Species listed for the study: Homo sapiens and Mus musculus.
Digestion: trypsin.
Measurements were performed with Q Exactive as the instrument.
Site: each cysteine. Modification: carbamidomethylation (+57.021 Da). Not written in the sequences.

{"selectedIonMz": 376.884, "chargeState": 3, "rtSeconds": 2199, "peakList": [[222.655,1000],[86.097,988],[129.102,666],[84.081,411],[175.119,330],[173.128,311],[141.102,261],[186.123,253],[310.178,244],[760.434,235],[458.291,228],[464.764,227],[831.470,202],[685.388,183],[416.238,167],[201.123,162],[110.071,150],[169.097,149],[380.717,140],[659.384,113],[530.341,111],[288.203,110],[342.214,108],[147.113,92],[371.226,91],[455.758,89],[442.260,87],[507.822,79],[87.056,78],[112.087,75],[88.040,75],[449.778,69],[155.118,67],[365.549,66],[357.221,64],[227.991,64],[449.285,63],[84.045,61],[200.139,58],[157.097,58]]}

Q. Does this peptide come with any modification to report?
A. Negative.

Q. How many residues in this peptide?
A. Number of residues: 10.

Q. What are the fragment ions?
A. y1 +R = 175.12; y2 +L = 288.20; y4 +NK = 530.34; y5 +E = 659.38; y6 +T = 760.43; y6++ = 380.72; y7 +A = 831.47; y7++ = 416.24; y8++ +P = 464.76; y8+++ = 310.18; b2 +LS = 201.12; y3-NH3++ = 200.14; y8-H2O++ = 455.76; a2 = 173.13; int. PA-CO = 141.10; int. PA = 169.10; imm(E-H2O) = 84.05; imm(K-NH3) = 84.08; imm(L/I) = 86.10; imm(N) = 87.06; imm(R-NH3) = 112.09

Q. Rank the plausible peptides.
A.
1) LSPATENKLR (prob. 99%)